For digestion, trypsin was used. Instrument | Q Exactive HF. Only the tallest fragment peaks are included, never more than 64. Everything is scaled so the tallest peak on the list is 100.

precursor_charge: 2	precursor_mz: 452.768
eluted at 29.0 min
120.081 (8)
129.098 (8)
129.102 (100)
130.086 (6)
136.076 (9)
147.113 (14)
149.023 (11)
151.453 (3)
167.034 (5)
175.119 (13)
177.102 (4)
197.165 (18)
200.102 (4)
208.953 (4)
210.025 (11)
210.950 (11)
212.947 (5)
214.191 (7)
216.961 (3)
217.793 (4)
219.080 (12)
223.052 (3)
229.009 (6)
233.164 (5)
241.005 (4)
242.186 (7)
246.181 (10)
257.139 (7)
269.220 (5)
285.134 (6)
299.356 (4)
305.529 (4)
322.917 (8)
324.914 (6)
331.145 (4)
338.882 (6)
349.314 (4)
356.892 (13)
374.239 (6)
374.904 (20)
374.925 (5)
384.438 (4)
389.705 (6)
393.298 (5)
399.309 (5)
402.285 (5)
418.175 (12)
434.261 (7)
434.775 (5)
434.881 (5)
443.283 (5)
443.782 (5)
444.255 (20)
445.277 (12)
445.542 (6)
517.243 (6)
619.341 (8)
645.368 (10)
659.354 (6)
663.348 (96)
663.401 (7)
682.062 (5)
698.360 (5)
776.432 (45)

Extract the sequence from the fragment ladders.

A precursor at m/z 452.768 with charge 2+ means a neutral mass of 903.521 Da.

y ladder as read from the C-terminus, with water plus a proton (19.018) as the base:
y1 147.113: +128.095 = K
y2 246.181: +99.068 = V
y3 374.239: +128.058 = Q
y4 445.277: +71.038 = A
y6 663.348: +218.071 = a mass that would fit A + M(+15.99), or M + S
y7 776.432: +113.084 = L/I
Mass difference, last y ion to MH+: 128.10 = K

Stepping through the b ions from the N-terminus, beginning from a proton (1.007):
b2 242.186: +241.179 = a mass that would fit K + L/I
b(n) 659.354: +417.168 = residues left unassigned
Last b ion to MH+ minus water: 227.16 = a mass that would fit K + V

The steps fix KL[218.071]AQVK, where a mass stands for residues that they leave open. L = Leu or Ile.

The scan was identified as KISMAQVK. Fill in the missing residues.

218.071 = SM (calculated 218.073)
Whole peptide: calculated 903.521 Da, measured 903.521.

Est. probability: 0.99
Peak assignments:
129.10 → y1-H2O
130.09 → y1-NH3
147.11 → y1
214.19 → a2
242.19 → b2
246.18 → y2
331.15 → internal MAQ
374.24 → y3
418.18 → internal SMAQ
444.26 → precursor-NH3^2+
445.28 → y4
659.35 → b6
663.35 → y6
776.43 → y7